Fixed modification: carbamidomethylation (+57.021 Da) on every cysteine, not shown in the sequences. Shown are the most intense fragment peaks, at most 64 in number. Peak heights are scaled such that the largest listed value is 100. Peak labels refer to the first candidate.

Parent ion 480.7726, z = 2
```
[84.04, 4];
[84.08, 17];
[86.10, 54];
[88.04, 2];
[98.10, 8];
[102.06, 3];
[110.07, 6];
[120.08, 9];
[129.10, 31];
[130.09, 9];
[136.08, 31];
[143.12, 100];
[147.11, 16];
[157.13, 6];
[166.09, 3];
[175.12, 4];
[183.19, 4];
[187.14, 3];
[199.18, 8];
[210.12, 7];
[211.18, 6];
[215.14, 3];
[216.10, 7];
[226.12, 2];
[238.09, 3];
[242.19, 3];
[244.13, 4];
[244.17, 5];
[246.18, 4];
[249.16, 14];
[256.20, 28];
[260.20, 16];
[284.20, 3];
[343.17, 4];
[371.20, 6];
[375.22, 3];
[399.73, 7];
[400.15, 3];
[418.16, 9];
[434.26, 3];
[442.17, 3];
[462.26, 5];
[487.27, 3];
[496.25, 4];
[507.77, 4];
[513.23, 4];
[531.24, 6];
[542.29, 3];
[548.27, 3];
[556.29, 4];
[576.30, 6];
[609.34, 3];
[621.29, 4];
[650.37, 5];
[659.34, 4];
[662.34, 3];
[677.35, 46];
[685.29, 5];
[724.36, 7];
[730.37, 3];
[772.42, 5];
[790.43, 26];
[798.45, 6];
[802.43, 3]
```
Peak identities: y1 +K at 147.11, y2 +L at 260.20, y5 +DNS at 576.30, y6 +T at 677.35, y7 +L at 790.43, b2 +(ac)-KL at 284.20, y1-H2O at 129.10, y1-NH3 at 130.09, y2-H2O at 242.19, y6-H2O at 659.34, y7-H2O at 772.42, a1 at 143.12, a2 at 256.20, internal LT-CO at 187.14, internal LT at 215.14, internal TDNS at 418.16, Imm-K-NH3 at 84.08, Imm-L/I at 86.10, Imm-D at 88.04
Proposed peptide: (ac)-KLTDNSLK (0.98)
Modified residues: acetylation on the N-terminus; Chemical formula: C41H73N11O15; Precursor error: +2.0 ppm; Intensity explained: 61%; Bonds covered: 5 of 7

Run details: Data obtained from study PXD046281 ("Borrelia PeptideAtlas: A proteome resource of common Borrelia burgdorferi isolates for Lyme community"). The sample comes from Borreliella burgdorferi. Sample details: run type: fraction series; strain: B31-5A4; extract: total proteome, high pH reversed-phase fractionation; fraction: fraction 11.